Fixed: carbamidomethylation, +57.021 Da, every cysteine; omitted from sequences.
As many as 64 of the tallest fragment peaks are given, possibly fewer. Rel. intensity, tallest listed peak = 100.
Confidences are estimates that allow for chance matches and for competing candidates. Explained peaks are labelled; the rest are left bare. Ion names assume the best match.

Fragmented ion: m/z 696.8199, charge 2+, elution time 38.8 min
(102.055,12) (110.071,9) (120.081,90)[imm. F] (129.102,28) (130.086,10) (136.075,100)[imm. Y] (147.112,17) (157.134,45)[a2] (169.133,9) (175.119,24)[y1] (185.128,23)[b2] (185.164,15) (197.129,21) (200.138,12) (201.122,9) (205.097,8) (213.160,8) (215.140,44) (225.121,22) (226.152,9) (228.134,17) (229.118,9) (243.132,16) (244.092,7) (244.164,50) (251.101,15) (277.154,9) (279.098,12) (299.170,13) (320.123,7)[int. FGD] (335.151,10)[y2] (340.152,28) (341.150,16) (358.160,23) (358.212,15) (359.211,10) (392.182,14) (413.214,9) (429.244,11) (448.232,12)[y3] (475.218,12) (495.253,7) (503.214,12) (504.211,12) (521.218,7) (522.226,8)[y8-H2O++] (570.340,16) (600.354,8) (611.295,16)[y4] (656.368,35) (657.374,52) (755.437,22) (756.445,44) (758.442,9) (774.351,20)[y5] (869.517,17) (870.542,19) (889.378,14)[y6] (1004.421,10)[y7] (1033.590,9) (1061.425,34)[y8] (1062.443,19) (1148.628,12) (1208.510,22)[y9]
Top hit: ALFGDDYYICR
ID confidence: confident
Modified residues: only the fixed ones
Error: +5.2 ppm
Matched intensity: 35%
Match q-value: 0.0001
Observed mass: 1391.625 Da
Order taken from the database: A1-L2

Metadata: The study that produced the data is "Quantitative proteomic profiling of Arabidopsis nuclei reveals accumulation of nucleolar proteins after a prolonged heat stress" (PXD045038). The sample was prepared from Arabidopsis thaliana. Conditions of this sample: strain: Col-0; material: seedling nuclei; time: 15-day-old seedlings; medium: MS medium with 1% sucrose; extract: nuclear protein extract. Proteins were cut into peptides with trypsin. Data were collected on Q Exactive Plus.